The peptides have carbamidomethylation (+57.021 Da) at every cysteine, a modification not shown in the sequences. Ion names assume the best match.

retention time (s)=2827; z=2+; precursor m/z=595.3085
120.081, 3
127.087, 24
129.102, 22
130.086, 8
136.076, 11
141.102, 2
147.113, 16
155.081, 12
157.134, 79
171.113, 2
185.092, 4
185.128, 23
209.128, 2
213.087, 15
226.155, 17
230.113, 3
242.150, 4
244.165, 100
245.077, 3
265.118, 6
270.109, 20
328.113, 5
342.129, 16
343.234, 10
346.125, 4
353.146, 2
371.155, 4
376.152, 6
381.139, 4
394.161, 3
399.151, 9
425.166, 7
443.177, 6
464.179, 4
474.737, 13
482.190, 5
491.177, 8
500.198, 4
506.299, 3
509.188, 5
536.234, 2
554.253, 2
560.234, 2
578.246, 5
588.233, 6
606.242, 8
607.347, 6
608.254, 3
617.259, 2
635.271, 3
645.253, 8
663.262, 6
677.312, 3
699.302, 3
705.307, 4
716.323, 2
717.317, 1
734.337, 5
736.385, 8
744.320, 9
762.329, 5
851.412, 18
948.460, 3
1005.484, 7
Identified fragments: internal GP-CO 127.09, y1-H2O 129.10, y1-NH3 130.09, imm(Y) 136.08, y1 147.11, internal GP 155.08, a2 157.13, internal LG 171.11, internal PD-CO 185.09, b2 185.13, internal PD 213.09, y2-H2O 226.16, b3 242.15, y2 244.17, internal DE 245.08, internal TY 265.12, internal GPD 270.11, internal DET-H2O 328.11, internal PDE 342.13, y3 343.23, internal DET 346.13, internal ETY-H2O 376.15, internal ETY 394.16, internal GPDE 399.15, internal PDET 443.18, y8++ 474.74, y4 506.30, internal DETY 509.19, internal PDETY 606.24, y5 607.35, internal PDETYV 705.31, y6 736.39, y7 851.41, y8 948.46, y9 1005.48
First choice: ALGPDETYVPK (0.99)
Molecular formula: C54H84N12O18; Theoretical neutral mass: 1188.6027 Da; Bonds covered: 9 of 10; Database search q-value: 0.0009; Termini: one end was not made by the enzyme; Order not fixed by the main ion series: A1-L2

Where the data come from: The proteins underwent trypsin digestion. Note that the instrument was Q Exactive.